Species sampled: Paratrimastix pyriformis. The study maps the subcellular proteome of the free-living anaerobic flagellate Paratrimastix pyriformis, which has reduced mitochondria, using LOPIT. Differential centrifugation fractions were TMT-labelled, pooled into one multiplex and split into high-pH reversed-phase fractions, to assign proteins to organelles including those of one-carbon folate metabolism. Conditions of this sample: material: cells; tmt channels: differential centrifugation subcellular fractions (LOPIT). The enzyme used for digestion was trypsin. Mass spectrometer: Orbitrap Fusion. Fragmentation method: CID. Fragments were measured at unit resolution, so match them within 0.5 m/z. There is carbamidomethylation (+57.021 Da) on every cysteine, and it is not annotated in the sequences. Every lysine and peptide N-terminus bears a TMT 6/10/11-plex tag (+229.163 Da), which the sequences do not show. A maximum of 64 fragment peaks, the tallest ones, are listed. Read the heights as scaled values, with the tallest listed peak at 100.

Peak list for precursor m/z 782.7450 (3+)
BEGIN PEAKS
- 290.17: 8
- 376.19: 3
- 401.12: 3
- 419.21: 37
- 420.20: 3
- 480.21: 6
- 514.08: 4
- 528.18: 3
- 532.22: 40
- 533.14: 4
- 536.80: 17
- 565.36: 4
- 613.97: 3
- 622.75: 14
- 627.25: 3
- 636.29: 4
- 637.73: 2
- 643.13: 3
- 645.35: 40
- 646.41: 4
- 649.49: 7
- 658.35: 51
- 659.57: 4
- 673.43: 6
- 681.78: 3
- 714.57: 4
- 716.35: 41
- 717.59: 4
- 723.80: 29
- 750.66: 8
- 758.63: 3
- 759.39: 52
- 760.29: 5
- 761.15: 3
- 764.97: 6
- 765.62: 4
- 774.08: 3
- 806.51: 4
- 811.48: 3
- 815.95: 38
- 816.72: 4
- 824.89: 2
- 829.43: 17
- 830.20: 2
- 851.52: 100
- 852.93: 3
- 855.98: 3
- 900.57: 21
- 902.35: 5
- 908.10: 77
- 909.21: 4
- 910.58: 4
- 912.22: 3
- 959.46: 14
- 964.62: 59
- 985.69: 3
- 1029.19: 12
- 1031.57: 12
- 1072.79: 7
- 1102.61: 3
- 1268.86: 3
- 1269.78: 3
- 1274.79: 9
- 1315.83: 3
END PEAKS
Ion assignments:
y2 +DR: 290.17
y3 +E: 419.21
y4 +L: 532.22
y5 +I: 645.35
y6 +A: 716.35
y7 +L: 829.43
y8 +A: 900.57
y9 +M: 1031.57
y10 +A: 1102.61
y12 +GD: 1274.79
b5: 673.43
b7 +DN: 902.35
b8 +G: 959.46
b9^2+ +I: 536.80
b10^2+ +G: 565.36
b11^2+ +D: 622.75
b12 +A: 1315.83
b12^2+: 658.35
b13^2+ +M: 723.80
b14^2+ +A: 759.39
b15^2+ +L: 815.95
b16^2+ +A: 851.52
b17^2+ +I: 908.10
b18^2+ +L: 964.62
b19^2+ +E: 1029.19
y3-18: 401.12
y7-18: 811.48
b14-18^2+: 750.66
y3 M+1: 420.20
y4 M+1: 533.14
y5 M+1: 646.41
What it could be:
1) TTLGADNGIGDAMALAILEDR (0.99)
PTMs: only the fixed ones; Chemical formula: C96[13C]4H169N26[15N]O35S; Calculated mass: 2345.2100 Da; Mass error: +1.4 ppm; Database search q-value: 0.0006; Termini: one end was not made by the enzyme; Residues whose order the peaks leave open: T1-A5, D6-N7, D20-R21